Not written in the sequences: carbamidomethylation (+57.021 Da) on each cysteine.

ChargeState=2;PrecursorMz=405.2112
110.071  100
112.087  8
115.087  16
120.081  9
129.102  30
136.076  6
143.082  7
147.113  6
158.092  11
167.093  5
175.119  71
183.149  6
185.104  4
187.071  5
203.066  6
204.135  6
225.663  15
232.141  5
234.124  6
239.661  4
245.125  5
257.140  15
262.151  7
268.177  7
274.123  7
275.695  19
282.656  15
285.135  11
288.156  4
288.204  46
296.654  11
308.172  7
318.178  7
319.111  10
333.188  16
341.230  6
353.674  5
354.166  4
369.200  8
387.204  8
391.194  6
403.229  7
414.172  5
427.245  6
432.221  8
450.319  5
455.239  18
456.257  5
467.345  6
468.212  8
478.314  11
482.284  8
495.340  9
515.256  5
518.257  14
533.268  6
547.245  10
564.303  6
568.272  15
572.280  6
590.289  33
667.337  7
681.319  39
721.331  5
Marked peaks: 147.113 y1, 204.135 y2, 318.178 y3, 568.272 y5, 667.337 y6, 143.082 b2, 129.102 y1-H2O, 115.087 a2, 136.076 immonium Y
Putative peptide: AAVSYNGK
Match probability: 0.90
Could also be: n/a
Modifications: none | Chemical formula: C35H56N10O12 | Precursor mass error: -0.1 ppm | Share of listed intensity explained: 13% | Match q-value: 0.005 | Protein match: CoA ester lyase (GQ588_06385, A0A857DIJ0) | Location: 261-268 | Taxon: Dehalobacter restrictus | Order not fixed by the main ion series: S4-Y5
Probably mixed in: KRPLMGEAASR (3+), giving 175.119 y1, 262.151 y2, 333.188 y3, 495.340 b4, 533.268 y5, 590.289 y6, 721.331 y7

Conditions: The sample comes from Dehalobacter restrictus. Enzyme used for proteolysis: trypsin. Which instrument and fragmentation? Orbitrap Exploris 480 and HCD.